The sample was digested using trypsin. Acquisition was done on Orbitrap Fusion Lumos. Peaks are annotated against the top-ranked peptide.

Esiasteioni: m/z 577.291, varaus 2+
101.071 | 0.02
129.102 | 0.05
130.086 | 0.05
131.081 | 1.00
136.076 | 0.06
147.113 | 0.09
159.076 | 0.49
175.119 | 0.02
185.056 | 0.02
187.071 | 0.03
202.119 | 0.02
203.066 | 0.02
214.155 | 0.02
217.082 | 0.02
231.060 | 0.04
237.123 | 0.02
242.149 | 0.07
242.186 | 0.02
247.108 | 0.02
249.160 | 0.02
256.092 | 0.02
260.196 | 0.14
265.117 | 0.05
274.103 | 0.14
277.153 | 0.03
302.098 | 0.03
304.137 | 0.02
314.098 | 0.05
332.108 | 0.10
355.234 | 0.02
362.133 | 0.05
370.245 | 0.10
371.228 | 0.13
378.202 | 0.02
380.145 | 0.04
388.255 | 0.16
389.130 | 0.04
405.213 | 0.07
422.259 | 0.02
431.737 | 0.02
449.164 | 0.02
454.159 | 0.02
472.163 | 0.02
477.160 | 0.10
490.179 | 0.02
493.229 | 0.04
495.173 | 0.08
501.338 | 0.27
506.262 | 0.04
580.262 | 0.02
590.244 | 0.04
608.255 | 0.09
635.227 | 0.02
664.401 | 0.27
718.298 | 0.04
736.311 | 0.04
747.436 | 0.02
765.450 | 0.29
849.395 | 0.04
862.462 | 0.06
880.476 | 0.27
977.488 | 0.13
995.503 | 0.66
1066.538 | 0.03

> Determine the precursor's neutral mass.
In daltons, 1152.567, from (m/z − 1.00728) × 2.

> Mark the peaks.
y1 +K: 147.113
y2 +L: 260.196
y3 +Q: 388.255
y4 +L: 501.338
y5 +Y: 664.401
y6 +T: 765.450
y7 +D: 880.476
y8 +D: 995.503
y9 +A: 1066.538
b2 +SA: 159.076
b3 +D: 274.103
b4 +D: 389.130
b5 +T: 490.179
y1-H2O: 129.102
y1-NH3: 130.086
y2-H2O: 242.186
y3-H2O: 370.245
y3-NH3: 371.228
y6-H2O: 747.436
y7-H2O: 862.462
y7-H2O++: 431.737
y8-H2O: 977.488
b3-H2O: 256.092
b5-H2O: 472.163
b6-H2O: 635.227
a2: 131.081
internal-AD: 187.071
internal-DD-CO: 203.066
internal-LQ-CO: 214.155
internal-DT: 217.082
internal-DD: 231.060
internal-TY-CO: 237.123
internal-LQ: 242.149
internal-TY-H2O: 247.108
internal-YL-CO: 249.160
internal-TY: 265.117
internal-YL: 277.153
internal-ADD: 302.098
internal-DDT-H2O: 314.098
internal-DDT: 332.108
internal-LQL: 355.234
internal-DTY-H2O: 362.133
internal-TYL: 378.202
internal-DTY: 380.145
internal-YLQ: 405.213
internal-DTYL: 493.229
internal-DDTY: 495.173
internal-TYLQ: 506.262
imm. Q: 101.071
imm. Y: 136.076

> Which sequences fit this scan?
SADDTYLQLK
Confidence in the match: very strong
Also possible: none in contention

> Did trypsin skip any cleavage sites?
It has none.

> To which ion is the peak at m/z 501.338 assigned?
At m/z 501.338: y4, corresponding to the last 4 residues (LQLK), charge 1+.

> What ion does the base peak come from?
m/z 131.081 represents a2, namely the first 2 residues (SA), charge 1+, minus CO.

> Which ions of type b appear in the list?
b2, b3, b4 and b5.